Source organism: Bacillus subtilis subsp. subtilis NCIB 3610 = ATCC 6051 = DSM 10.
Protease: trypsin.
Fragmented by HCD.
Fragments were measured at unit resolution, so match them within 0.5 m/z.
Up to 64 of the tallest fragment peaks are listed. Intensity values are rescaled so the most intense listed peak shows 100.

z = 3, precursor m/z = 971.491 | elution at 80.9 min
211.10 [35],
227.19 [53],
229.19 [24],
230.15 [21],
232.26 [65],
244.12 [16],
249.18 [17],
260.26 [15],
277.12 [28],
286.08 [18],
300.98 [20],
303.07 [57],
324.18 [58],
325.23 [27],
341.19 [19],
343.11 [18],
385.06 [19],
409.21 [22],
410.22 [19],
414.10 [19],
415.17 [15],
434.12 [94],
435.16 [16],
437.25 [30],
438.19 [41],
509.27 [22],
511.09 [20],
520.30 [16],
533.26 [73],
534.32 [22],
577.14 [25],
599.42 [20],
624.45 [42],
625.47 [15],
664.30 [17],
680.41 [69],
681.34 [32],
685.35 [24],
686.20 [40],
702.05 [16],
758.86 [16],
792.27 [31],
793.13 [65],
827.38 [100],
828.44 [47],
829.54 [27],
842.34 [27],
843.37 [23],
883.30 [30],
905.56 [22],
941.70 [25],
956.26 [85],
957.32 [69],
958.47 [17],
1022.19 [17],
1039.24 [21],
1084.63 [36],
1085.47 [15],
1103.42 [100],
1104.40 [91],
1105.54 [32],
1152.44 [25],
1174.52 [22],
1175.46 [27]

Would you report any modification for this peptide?
No reportable modification.

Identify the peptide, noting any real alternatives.
ILPILNADGSDSSILDNAFEFFVMAGR, probability 0.99

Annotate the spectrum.
| m/z | ion |
|---|---|
| 227.19 | b2 |
| 232.26 | y2 |
| 286.08 | y3-NH3 |
| 303.07 | y3 |
| 324.18 | b3 |
| 434.12 | y4 |
| 435.16 | y4 iso1 |
| 437.25 | b4 |
| 533.26 | y5 |
| 534.32 | y5 iso1 |
| 664.30 | b6 |
| 680.41 | y6 |
| 681.34 | y6 iso1 |
| 758.86 | y13++ |
| 827.38 | y7 |
| 828.44 | y7 iso1 |
| 905.56 | b18++ |
| 956.26 | y8 |
| 1103.42 | y9 |
| 1174.52 | y10 |

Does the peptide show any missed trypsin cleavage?
None were missed.

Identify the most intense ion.
What appears at m/z 827.38 is y7, namely the last 7 residues (FFVMAGR), charge 1+.

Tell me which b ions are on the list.
b2, b3, b4, b6 and b18.